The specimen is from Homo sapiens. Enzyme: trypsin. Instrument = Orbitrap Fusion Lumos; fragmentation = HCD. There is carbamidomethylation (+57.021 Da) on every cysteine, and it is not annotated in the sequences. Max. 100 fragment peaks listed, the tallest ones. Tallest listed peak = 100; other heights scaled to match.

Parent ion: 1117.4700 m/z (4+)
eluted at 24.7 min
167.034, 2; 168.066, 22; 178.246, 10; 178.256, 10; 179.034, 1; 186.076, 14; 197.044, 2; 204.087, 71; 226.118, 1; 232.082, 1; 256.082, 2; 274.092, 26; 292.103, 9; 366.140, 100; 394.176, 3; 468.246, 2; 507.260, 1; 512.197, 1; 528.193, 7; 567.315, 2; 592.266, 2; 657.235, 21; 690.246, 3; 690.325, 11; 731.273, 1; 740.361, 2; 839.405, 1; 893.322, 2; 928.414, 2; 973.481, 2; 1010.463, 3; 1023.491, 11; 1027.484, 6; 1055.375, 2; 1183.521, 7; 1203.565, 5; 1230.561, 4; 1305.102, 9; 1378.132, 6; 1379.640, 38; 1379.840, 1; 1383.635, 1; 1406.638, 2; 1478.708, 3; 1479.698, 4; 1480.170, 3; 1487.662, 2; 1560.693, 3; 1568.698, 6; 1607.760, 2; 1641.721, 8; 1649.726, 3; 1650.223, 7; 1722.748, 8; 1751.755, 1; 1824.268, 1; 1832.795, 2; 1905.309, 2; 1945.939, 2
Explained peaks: 394.176: y3+ | 507.260: y4+ | 839.405: y7+ | 1023.491: y9+ | 1183.521: y10+ | 592.266: y10++ | 1379.640: y12+ | 690.325: y12++ | 1478.708: y13+ | 1607.760: y14+ | 1945.939: y17+ | 973.481: y17++ | 928.414: b8+ | 1027.484: b9+ | 1383.635: b12+ | 1010.463: b9-NH3+ | 168.066: oxonium HexNAc-2H2O | 186.076: oxonium HexNAc-H2O | 204.087: oxonium HexNAc | 274.092: oxonium NeuAc-H2O | 292.103: oxonium NeuAc | 366.140: oxonium HexHexNAc | 512.197: oxonium HexHexNAcFuc | 528.193: oxonium Hex2HexNAc | 657.235: oxonium HexHexNAcNeuAc | 1203.565: Y0++ | 1305.102: Y1++ | 1378.132: Y1+Fuc++ | 1406.638: Y2++ | 1487.662: Y3++ | 1568.698: Y4++ | 1649.726: Y5++ | 226.118: internal-PQ | 468.246: internal-PQLE | 567.315: internal-PQLEV | 1650.223: Y5++ M+1
Interpretation: N(HexNAc4Hex5Fuc1NeuAc1)VSCPQLEVPVCPSGFQLSCK isolated at M+1
Estimated confidence: fairly confident, 90%
Close rivals: nothing close
Mods: an N-glycan of composition HexNAc4Hex5Fuc1NeuAc1 on N1
Matched intensity: 85%
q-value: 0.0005
Taxon: Homo sapiens
Observed mass: 4465.851 Da (M+1 peak)
Order not fixed by the main ion series: N1-C4, P5-L7, P10-V11, P13-S14, G15-Q17, S19-K21